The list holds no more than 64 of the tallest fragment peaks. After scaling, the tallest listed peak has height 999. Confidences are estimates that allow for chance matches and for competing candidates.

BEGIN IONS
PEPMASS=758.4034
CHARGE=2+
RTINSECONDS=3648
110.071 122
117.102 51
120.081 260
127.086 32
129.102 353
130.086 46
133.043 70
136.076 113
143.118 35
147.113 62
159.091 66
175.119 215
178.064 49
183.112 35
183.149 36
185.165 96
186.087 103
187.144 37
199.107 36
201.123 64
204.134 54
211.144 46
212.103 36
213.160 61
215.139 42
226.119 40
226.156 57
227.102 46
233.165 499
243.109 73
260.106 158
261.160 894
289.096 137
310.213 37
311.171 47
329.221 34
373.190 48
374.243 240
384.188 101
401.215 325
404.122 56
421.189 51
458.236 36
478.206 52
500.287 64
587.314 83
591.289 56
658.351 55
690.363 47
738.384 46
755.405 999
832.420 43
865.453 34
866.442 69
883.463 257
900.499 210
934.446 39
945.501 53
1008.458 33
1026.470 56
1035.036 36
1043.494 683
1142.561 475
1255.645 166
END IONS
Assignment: LFIVC(+57.02)QPASVPER, 0.99
Chemical formula: C68H110N18O19S; Mass error: +0.5 ppm; Matched intensity: 73%; Cleavages seen: 10 of 12; Source protein: RRM domain-containing protein (DPMN_064743, A0A9D4CCS4); Location: 489-501; Protein's organism: Dreissena polymorpha; Observed mass: 1514.792 Da; Residues the ladder does not order: L1-F2, P11-E12
Ion assignments: 120.08 [F immonium], 133.04 [C(cam) immonium], 175.12 [y1], 185.17 [IV-CO internal], 199.11 [PE-CO internal], 213.16 [IV internal], 226.12 [QP internal], 227.10 [PE internal], 233.17 [a2], 260.11 [VC(+57.02) internal], 261.16 [b2], 289.10 [C(+57.02)Q internal], 373.19 [IVC(+57.02) internal], 374.24 [b3], 384.19 [y3-NH3], 401.22 [y3], 500.29 [y4], 587.31 [y5], 658.35 [y6], 738.38 [y7-NH3], 755.41 [y7], 865.45 [y8-H2O], 866.44 [y8-NH3], 883.46 [y8], 1026.47 [y9-NH3], 1043.49 [y9], 1142.56 [y10], 1255.65 [y11]

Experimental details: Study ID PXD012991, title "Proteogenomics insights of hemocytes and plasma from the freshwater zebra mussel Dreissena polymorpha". The biological material was derived from Dreissena polymorpha. The proteins underwent trypsin digestion. The mass spectrometer used for acquisition was Q Exactive.